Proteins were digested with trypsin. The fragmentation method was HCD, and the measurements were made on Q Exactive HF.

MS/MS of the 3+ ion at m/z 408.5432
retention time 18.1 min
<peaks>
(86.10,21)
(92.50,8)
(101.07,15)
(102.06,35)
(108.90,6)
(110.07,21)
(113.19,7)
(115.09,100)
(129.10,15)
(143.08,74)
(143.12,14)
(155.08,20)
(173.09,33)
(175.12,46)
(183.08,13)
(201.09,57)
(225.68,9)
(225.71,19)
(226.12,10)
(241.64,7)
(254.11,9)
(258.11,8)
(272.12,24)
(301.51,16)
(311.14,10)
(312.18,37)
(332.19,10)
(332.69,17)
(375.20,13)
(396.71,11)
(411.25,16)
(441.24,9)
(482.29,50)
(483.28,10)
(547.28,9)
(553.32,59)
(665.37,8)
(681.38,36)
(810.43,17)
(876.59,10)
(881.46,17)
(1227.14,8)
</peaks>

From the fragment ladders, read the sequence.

The precursor is at m/z 408.5432, its charge is 3+, and its neutral mass is 1222.608 Da.

y ions: C-terminus first, starting mass water plus a proton (19.018):
y1 175.12: +156.10 = R
y2 312.18: +137.06 = H
y3 411.25: +99.07 = V
y4 482.29: +71.04 = A
y5 553.32: +71.03 = A
y6 681.38: +128.06 = Q
y7 810.43: +129.05 = E
y8 881.46: +71.03 = A
Last y -> MH+ (whole peptide): 342.16 = residues left unassigned

We read the b series from the N-terminus, starting from a proton (1.007):
b2 143.08: +142.07 = perhaps A + A
b3 272.12: +129.04 = E

Given the precursor mass, the b ion at 272.12 and the y ion at 881.46 break bonds that are 71.04 apart: A

The steps fix (142.07 Da)EAAEQAAVHR, where a mass stands for residues that they leave open.

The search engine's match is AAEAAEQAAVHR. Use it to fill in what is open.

AA accounts for the 142.07 gap (calc. 142.074).
Whole peptide: calculated 1222.605 Da, measured 1222.608.

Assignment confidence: firm
Interpreted peaks:
m/z 175.12: y1
m/z 312.18: y2
m/z 411.25: y3
m/z 482.29: y4
m/z 241.64: y4++
m/z 553.32: y5
m/z 681.38: y6
m/z 810.43: y7
m/z 881.46: y8
m/z 441.24: y8++
m/z 143.08: b2
m/z 272.12: b3
m/z 332.69: y6-NH3++
m/z 396.71: y7-H2O++
m/z 254.11: b3-H2O
m/z 115.09: a2
m/z 173.09: int AE-CO
m/z 183.08: int AE-H2O
m/z 201.09: int AE
m/z 258.11: int EQ
m/z 101.07: Imm-Q
m/z 102.06: Imm-E
m/z 110.07: Imm-H